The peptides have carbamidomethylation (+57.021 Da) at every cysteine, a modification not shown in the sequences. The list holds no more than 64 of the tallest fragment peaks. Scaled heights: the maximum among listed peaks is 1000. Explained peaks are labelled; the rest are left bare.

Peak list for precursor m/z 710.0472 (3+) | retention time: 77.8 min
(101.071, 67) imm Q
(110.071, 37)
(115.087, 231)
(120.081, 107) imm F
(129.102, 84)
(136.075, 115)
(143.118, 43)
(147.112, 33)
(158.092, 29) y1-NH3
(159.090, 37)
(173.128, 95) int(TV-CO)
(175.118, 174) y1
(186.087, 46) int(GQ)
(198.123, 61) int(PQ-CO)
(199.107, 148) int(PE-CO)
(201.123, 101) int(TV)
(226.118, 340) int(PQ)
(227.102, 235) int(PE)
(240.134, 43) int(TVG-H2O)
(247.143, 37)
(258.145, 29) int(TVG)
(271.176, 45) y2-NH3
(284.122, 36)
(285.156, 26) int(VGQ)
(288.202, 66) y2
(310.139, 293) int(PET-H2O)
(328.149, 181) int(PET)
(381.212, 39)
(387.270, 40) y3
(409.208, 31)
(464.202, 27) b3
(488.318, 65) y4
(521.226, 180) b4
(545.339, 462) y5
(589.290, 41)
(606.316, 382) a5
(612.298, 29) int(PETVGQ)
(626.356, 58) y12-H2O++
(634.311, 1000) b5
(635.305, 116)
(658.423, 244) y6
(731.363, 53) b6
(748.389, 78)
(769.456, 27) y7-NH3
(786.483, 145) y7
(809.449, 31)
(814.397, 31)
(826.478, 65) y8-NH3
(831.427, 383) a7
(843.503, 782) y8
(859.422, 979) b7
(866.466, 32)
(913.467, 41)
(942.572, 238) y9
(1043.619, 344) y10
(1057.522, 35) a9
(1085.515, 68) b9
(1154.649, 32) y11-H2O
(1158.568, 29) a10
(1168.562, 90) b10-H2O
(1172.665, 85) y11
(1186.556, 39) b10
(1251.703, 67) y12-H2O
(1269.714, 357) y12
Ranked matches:
- RFCGLPQPETVGQLGTVLR, 99%
Modifications: only the fixed ones; Chemical formula: C93H154N28O27S; Monoisotopic mass: 2127.1259 Da; Mass error: -2.9 ppm; Intensity explained: 88%; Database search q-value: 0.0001; Protein's organism: Homo sapiens; Measured neutral mass: 2127.120 Da; Order not shown by the fragments: R1-C3

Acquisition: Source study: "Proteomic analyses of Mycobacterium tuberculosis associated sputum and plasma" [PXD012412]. Species in the dataset: Mycobacterium tuberculosis and Homo sapiens. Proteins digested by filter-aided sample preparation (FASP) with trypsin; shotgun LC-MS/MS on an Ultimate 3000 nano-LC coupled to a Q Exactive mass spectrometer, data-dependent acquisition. Conditions of this sample: extract: FASP tryptic digest. Proteins were subjected to digestion with trypsin. Fragmentation by HCD; spectra measured on Q Exactive.